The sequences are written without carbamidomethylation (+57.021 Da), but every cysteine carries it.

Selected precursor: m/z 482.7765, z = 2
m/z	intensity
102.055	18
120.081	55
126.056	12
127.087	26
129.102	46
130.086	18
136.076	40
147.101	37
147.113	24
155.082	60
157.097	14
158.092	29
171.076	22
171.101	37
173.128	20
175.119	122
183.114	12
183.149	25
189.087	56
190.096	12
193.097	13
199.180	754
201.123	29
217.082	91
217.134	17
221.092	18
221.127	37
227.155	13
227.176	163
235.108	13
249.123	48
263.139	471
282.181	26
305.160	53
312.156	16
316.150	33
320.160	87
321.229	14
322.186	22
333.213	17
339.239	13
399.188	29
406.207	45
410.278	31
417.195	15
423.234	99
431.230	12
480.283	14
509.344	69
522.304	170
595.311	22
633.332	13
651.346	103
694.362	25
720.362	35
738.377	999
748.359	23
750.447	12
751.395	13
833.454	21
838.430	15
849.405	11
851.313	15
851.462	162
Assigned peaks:
102.055 immonium E
120.081 immonium F
158.092 y1-NH3
173.128 int(LS-CO)
175.119 y1
183.114 int(LS-H2O)
189.087 int(SE-CO)
199.180 a2
201.123 int(LS)
217.082 int(SE)
221.127 int(TF-CO)
227.176 b2
249.123 int(TF)
305.160 y2-NH3
316.150 int(SEV)
322.186 y2
406.207 y3-NH3
417.195 int(SEVT)
423.234 y3
522.304 y4
633.332 y5-H2O
651.346 y5
720.362 y6-H2O
738.377 y6
833.454 y7-H2O
851.462 y7
Proposed peptide: LLSEVTFR
Posterior probability: 0.99
Modified residues: none; Elemental formula: C44H73N11O13; Error: -0.5 ppm; Bonds covered: 7 of 7; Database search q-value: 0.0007; Order not fixed by the main ion series: none
Likely co-fragmented peptide: KPIAVPSGVDFSVK (3+, m/z 481.95): y1 147.113, y3 333.213, b3 339.239, b4 410.278, y4 480.283, b5 509.344, y5 595.311, b8 750.447, y7 751.395, y8 838.430

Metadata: Protease: trypsin. Measured on Q Exactive HF (HCD).